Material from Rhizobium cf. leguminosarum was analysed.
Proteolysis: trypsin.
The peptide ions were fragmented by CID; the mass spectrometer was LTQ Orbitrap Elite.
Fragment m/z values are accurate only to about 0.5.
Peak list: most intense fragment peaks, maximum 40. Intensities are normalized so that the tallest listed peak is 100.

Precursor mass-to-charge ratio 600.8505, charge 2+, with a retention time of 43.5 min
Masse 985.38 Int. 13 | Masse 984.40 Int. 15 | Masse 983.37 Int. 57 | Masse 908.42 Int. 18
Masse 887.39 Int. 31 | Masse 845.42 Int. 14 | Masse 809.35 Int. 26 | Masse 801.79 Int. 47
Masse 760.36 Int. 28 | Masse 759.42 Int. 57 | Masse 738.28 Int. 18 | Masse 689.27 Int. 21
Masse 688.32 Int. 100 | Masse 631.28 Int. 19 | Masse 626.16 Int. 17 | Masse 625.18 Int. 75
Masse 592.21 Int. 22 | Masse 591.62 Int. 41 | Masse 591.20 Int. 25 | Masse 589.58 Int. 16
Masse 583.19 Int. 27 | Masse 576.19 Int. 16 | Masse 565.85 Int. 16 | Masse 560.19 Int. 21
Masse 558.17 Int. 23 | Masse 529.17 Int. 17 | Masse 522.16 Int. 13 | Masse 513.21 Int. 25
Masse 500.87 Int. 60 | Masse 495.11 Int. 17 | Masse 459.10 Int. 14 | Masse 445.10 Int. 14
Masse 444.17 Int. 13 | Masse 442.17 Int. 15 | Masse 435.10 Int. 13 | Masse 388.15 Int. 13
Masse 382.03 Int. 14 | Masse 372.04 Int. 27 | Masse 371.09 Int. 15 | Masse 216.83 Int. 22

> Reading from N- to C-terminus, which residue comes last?
K, that is, lysine.

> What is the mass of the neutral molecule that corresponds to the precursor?
Subtract 1.00728 from the m/z and multiply the result by 2: 1199.686 Da.

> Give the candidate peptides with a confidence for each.
LSIQAGATALQK 0.99

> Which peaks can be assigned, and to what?
371.09 -> y3-NH3+ or y8-H2O++, 388.15 -> y3+, 442.17 -> b4+, 444.17 -> y9++, 459.10 -> y4+, 500.87 -> y10++, 513.21 -> b5+, 560.19 -> y5+, 591.62 -> p-H2O++, 631.28 -> y6+, 688.32 -> y7+, 689.27 -> y7+ isotope, 759.42 -> y8+, 760.36 -> y8+ isotope, 887.39 -> y9+, 908.42 -> b10-H2O+

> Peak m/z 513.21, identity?
It is b5+ at m/z 513.21: the first 5 residues (LSIQA), charge 1+.